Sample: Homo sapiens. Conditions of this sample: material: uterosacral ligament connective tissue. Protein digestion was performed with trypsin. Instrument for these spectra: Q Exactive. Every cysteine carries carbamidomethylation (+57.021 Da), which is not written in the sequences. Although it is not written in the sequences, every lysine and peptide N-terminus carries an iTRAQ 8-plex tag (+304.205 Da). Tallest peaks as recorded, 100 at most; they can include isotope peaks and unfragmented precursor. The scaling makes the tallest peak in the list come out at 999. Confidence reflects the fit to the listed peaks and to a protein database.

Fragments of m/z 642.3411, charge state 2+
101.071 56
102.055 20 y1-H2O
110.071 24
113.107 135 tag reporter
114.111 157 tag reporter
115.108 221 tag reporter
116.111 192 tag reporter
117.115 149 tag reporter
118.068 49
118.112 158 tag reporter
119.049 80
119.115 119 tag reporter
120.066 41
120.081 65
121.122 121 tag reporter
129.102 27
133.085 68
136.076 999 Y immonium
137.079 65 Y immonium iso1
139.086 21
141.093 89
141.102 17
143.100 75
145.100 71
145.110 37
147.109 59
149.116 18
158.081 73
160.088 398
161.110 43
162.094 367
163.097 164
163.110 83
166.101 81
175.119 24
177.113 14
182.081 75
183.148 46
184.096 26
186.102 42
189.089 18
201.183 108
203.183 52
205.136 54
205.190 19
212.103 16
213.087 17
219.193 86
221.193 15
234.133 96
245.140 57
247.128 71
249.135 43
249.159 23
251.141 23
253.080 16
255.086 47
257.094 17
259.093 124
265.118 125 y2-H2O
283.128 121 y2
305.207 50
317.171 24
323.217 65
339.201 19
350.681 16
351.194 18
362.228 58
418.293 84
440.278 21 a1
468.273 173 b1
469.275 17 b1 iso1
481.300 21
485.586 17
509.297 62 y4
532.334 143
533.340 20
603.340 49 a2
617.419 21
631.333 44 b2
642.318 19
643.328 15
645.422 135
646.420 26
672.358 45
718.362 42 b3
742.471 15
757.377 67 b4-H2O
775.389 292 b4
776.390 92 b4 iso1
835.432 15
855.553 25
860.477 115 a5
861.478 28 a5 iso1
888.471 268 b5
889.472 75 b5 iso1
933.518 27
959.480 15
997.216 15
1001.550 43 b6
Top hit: YYSGLIYT
Probability: 0.98
Formula: C55[13C]7H90N11[15N]O17 | Precursor error: -5.9 ppm | Matched intensity: 50% | Neutral mass: 1282.668 Da | Peptide ends: one end was not made by the enzyme